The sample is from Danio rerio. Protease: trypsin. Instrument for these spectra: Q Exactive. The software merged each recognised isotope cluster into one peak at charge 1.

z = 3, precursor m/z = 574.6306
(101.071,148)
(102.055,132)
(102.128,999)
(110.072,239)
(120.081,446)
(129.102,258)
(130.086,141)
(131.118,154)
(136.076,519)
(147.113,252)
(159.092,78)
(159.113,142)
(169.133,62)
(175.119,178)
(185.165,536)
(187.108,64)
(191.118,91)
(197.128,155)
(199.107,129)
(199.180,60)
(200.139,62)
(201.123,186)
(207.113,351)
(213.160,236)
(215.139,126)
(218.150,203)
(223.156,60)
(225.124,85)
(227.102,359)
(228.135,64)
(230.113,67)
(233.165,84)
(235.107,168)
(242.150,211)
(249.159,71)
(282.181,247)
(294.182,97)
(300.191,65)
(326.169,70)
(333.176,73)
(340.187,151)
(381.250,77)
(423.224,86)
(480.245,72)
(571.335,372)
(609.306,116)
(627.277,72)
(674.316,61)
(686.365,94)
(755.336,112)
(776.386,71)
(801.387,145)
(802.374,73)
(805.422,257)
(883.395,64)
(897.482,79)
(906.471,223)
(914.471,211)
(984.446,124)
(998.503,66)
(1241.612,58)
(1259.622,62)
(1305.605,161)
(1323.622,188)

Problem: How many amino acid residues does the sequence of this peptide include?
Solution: It has 15 residues.

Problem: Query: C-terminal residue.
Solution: Lysine, i.e. K.

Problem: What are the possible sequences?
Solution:
1. VLSVPELTQQM(+15.99)FDAK	99%

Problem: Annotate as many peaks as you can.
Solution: 101.071: imm. Q, 102.055: imm. E, 120.081: imm. F, 129.102: y1-18, 130.086: y1-17, 147.113: y1, 185.165: a2, 200.139: y2-18, 201.123: y2-17, 213.160: b2, 218.150: y2, 282.181: b3-18, 300.191: b3, 326.169: VPE internal, 333.176: y3, 340.187: PEL internal, 381.250: b4-18, 480.245: y4, 627.277: y5, 755.336: y6, 883.395: y7, 984.446: y8, 1259.622: y11-64, 1305.605: y11-18, 1323.622: y11